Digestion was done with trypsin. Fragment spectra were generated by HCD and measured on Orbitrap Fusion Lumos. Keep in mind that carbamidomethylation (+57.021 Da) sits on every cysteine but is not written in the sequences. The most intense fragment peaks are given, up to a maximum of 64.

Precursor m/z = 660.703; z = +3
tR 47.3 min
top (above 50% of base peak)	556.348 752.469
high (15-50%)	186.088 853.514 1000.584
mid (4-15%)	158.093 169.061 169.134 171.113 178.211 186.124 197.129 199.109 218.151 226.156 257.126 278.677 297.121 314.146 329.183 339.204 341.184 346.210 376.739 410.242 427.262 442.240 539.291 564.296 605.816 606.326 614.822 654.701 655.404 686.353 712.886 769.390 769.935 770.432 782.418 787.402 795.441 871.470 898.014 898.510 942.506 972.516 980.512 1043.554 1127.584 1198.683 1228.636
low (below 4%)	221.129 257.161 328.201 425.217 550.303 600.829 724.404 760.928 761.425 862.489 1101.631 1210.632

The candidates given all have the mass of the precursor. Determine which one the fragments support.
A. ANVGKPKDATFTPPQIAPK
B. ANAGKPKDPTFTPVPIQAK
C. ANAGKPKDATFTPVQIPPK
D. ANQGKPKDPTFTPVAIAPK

Candidate B, ANAGKPKDPTFTPVPIQAK. Tally of matched b and y ions: 6 for A, 26 for B, 11 for C and 4 for D.

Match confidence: 0.99
Annotation: 158.09 = a2, 169.06 = b2-NH3, 169.13 = int. PV-CO, 171.11 = int. PT-CO, 186.09 = b2, 186.12 = int. GK, 197.13 = int. PV, 199.11 = int. PT, 218.15 = y2, 226.16 = int. KP, 257.13 = b3, 257.16 = int. AGK, 278.68 = y5^2+, 297.12 = b4-NH3, 314.15 = b4, 328.20 = y3-H2O, 329.18 = y3-NH3, 339.20 = int. PIQ, 341.18 = int. PKD, 346.21 = y3, 376.74 = y7^2+, 410.24 = int. PIQA, 425.22 = b5-NH3, 427.26 = y8^2+, 442.24 = b5, 539.29 = b6, 556.35 = y5, 564.30 = b11^2+, 605.82 = b12-H2O^2+, 614.82 = b12^2+, 654.70 = prec-H2O^3+, 686.35 = int. PKDPTF, 712.89 = b14^2+, 752.47 = y7, 760.93 = y14-H2O^2+, 761.43 = y14-NH3^2+, 769.94 = y14^2+, 770.43 = y14^2+ 13C, 782.42 = b8, 853.51 = y8, 862.49 = y16^2+, 898.01 = y17^2+, 898.51 = y17^2+ 13C, 980.51 = b10, 1000.58 = y9, 1101.63 = y10, 1127.58 = b11, 1198.68 = y11, 1210.63 = b12-H2O, 1228.64 = b12